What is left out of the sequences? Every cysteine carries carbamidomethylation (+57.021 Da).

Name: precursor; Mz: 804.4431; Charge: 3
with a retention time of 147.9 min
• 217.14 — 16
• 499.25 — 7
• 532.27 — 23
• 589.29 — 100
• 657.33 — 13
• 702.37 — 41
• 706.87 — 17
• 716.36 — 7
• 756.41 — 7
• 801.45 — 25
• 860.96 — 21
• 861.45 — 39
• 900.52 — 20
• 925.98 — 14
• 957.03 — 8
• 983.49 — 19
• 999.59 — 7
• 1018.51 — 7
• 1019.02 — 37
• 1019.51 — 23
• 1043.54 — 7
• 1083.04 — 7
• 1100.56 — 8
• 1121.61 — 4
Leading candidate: AVDNVTTQVAKGEVVVVLGPSGSGK (strong)
Modified residues: none | Molecular formula: C104H179N29O36 | Theoretical neutral mass: 2410.3068 Da | Mass error: +0.3 ppm | Backbone bonds with an ion: 8 of 24 | Measured neutral mass: 2410.307 Da
Peak identities:
- 532.27: y_6+
- 589.29: y_7+ +G
- 702.37: y_8+ +L
- 801.45: y_9+ +V
- 900.52: y_10+ +V
- 999.59: y_11+ +V
- 957.03: y_20++
- 499.25: b_5+
- 657.33: b_13++
- 706.87: b_14++ +V
- 756.41: b_15++ +V

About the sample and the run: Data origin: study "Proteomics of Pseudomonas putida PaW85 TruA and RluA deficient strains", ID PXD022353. The biological material was derived from Pseudomonas putida KT2440. The sample: strain: PaW85 (KT2440 isogenic); material: whole cells; genotype: rluA deletion; medium: M9 glucose + casamino acids; time: mid-log phase. Proteins were cut into peptides with trypsin. The instrument used was LTQ Orbitrap XL.